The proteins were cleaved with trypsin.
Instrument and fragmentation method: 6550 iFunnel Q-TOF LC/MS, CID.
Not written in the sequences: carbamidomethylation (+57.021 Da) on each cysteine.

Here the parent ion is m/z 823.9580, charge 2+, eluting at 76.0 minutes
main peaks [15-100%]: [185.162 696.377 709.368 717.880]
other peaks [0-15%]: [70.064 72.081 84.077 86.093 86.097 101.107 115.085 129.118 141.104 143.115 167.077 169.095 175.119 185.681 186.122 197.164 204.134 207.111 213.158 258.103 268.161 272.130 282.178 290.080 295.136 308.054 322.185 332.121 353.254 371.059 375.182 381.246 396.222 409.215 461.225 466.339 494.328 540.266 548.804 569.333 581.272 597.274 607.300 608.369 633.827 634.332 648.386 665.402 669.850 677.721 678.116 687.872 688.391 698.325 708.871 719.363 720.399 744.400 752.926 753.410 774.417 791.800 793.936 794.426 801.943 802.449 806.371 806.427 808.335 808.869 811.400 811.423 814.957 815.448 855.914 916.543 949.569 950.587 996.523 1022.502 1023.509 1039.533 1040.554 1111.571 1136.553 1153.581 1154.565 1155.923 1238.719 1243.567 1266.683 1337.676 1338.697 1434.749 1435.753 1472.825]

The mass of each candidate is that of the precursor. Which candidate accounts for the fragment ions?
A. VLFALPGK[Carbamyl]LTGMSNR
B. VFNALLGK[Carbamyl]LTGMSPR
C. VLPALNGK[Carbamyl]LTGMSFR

Which one? C, VLPALNGK[Carbamyl]LTGMSFR. A count of matched b and y ions gives 5 for A, 2 for B and 21 for C.

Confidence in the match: probable, 85%
Peak assignments: 70.06 immonium P; 72.08 immonium V; 86.10 immonium L/I; 169.10 int. PA; 175.12 y1; 185.16 a2; 213.16 b2; 282.18 int. LPA; 322.19 y2; 353.25 a4; 381.25 b4; 396.22 int. PALN; 409.22 y3; 466.34 a5; 494.33 b5; 540.27 y4; 597.27 y5; 608.37 b6; 633.83 y11++; 634.33 y11++ M+1; 665.40 b7; 698.33 y6; 708.87 y13-H2O++; 709.37 y13-NH3++; 717.88 y13++; 774.42 y14++; 811.42 y7; 814.96 p-H2O++; 815.45 p-NH3++; 949.57 b9; 1022.50 y9-NH3; 1023.51 y9-NH3 M+1; 1039.53 y9; 1136.55 y10-NH3; 1153.58 y10; 1266.68 y11; 1337.68 y12; 1434.75 y13; 1435.75 y13 M+1